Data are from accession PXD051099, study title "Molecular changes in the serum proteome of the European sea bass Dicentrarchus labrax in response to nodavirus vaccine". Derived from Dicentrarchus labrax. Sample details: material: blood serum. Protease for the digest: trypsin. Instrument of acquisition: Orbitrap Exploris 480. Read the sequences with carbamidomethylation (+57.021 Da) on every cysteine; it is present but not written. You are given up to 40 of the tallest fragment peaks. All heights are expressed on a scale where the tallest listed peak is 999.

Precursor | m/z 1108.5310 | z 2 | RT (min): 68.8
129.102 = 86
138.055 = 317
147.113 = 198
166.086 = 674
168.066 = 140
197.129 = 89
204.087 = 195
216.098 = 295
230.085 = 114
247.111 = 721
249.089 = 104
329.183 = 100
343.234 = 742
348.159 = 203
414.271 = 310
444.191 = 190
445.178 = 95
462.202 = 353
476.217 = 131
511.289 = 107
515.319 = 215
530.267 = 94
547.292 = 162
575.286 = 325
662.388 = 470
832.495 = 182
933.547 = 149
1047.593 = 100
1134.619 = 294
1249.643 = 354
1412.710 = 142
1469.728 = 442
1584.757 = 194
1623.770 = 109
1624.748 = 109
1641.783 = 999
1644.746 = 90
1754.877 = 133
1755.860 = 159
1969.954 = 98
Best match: VM[Oxidation]TNIGDGYDSNTGIFTAPVK
Confidence in the match: near certain, 99%
Theoretical neutral mass: 2215.0467 Da | Error: +0.3 ppm | Intensity explained: 82% | Bonds covered: 17 of 20 | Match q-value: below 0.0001 | Protein match: C1q domain-containing protein (LOC127368400, A0A8P4KRU9) | Position in protein: 95-115 | Measured neutral mass: 2215.047 Da
Identified fragments: {"y1+": 147.113, "y3+": 343.234, "y4+": 414.271, "y5+": 515.319, "y6+": 662.388, "y8+": 832.495, "y9+": 933.547, "y10+": 1047.593, "y11+": 1134.619, "y12+": 1249.643, "y13+": 1412.710, "y14+": 1469.728, "y15+": 1584.757, "y16+": 1641.783, "y17+": 1754.877, "y19+": 1969.954, "b2+": 247.111, "b3+": 348.159, "b4+": 462.202, "b5+": 575.286, "y1-H2O+": 129.102, "y16-H2O+": 1623.770, "y16-NH3+": 1624.748, "b4-H2O+": 444.191, "b4-NH3+": 445.178, "b5-CH4SO+": 511.289, "a5+": 547.292, "internal-PV": 197.129, "internal-TN": 216.098, "internal-M[Oxidation]T": 249.089, "internal-TNI": 329.183, "internal-M[Oxidation]TNI": 476.217}